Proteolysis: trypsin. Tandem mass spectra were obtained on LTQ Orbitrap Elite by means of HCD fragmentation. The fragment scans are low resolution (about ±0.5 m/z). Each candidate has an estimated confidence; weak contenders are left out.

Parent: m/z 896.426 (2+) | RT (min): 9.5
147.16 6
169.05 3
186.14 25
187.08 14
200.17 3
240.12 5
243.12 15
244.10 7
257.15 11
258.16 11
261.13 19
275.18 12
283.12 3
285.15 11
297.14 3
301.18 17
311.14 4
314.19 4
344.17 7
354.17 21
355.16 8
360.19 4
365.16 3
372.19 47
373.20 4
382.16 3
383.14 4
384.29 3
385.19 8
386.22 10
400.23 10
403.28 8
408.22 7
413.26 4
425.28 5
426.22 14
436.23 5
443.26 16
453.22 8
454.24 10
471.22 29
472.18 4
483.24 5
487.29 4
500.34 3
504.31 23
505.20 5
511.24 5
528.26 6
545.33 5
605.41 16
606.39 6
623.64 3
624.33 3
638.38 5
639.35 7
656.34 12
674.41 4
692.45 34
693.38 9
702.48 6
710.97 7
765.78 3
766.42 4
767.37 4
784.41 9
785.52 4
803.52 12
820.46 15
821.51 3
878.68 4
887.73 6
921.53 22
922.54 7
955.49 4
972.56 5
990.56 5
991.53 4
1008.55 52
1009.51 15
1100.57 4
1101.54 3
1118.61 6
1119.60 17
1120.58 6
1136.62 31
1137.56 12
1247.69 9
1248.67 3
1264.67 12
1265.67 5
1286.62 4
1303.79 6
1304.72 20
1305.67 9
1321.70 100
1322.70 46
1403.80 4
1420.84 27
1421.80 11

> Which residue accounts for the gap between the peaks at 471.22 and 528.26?
The distance between the peaks is 57.04, which fits the residue mass of glycine (G), 57.02.

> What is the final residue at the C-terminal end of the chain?
Lysine, i.e. K.

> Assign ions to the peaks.
147.16  y1 +K
275.18  y2 +Q
403.28  y3 +Q
504.31  y4 +T
605.41  y5 +T
692.45  y6 +S
820.46  y7 +Q
921.53  y8 +T
1008.55  y9 +S
1136.62  y10 +Q
1264.67  y11 +Q
1321.70  y12 +G
1420.84  y13 +V
710.97  y13++
187.08  b2 +AD
244.10  b3 +G
372.19  b4 +Q
471.22  b5 +V
528.26  b6 +G
656.34  b7 +Q
784.41  b8 +Q
972.56  b10 +ST
1100.57  b11 +Q
257.15  y2-H2O
258.16  y2-NH3
385.19  y3-H2O
386.22  y3-NH3
487.29  y4-NH3
674.41  y6-H2O
990.56  y9-H2O
1118.61  y10-H2O
1119.60  y10-NH3
1247.69  y11-NH3
1304.72  y12-NH3
1403.80  y13-NH3
169.05  b2-H2O
354.17  b4-H2O
453.22  b5-H2O
454.24  b5-NH3
511.24  b6-NH3
638.38  b7-H2O
639.35  b7-NH3
766.42  b8-H2O
955.49  b10-NH3
344.17  a4
443.26  a5
500.34  a6
803.52  y15++ or y7-NH3
373.20  b4 isotope
472.18  b5 isotope
505.20  y4 isotope
606.39  y5 isotope
693.38  y6 isotope
785.52  b8 isotope
821.51  y7 isotope
922.54  y8 isotope
1009.51  y9 isotope
1120.58  y10-NH3 isotope
1137.56  y10 isotope
1248.67  y11-NH3 isotope
1265.67  y11 isotope
1305.67  y12-NH3 isotope
1322.70  y12 isotope
1421.80  y13 isotope

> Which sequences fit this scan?
#1 ADGQVGQQSTQSTTQQK | 0.99